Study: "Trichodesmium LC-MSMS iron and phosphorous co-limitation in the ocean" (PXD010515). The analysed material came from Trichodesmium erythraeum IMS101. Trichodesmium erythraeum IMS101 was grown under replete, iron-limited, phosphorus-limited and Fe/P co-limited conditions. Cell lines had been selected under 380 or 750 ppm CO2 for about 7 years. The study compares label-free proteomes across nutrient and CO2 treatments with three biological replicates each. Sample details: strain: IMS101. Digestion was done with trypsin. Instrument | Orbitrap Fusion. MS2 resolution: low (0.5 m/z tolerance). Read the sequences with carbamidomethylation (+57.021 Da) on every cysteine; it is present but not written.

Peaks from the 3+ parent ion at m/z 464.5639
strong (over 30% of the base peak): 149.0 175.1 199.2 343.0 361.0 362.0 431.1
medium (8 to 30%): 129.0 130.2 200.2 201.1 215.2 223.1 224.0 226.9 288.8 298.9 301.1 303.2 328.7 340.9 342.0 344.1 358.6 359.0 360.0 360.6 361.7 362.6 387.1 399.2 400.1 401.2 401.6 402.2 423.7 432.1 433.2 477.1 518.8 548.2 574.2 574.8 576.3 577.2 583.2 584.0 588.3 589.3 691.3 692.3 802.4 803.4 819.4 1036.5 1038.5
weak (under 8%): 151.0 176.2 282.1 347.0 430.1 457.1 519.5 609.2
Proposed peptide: LLEGCQDCLKR
P(correct): 99%
Next best: none
Protein match: 6,7-dimethyl-8-ribityllumazine synthase (ribH, Q115U3)
Organism: Trichodesmium erythraeum
Residues whose order the peaks leave open: G4-C5, C8-L9
Fragment annotation:
y(1)	175.1
y(2)	303.2
y(4)	576.3
y(4)(2+)	288.8
y(5)	691.3
y(6)	819.4
y(8)	1036.5
y(8)(2+)	518.8
y(9)(2+)	583.2
b(10)(2+)	609.2
a(2)	199.2
y(5) iso1	692.3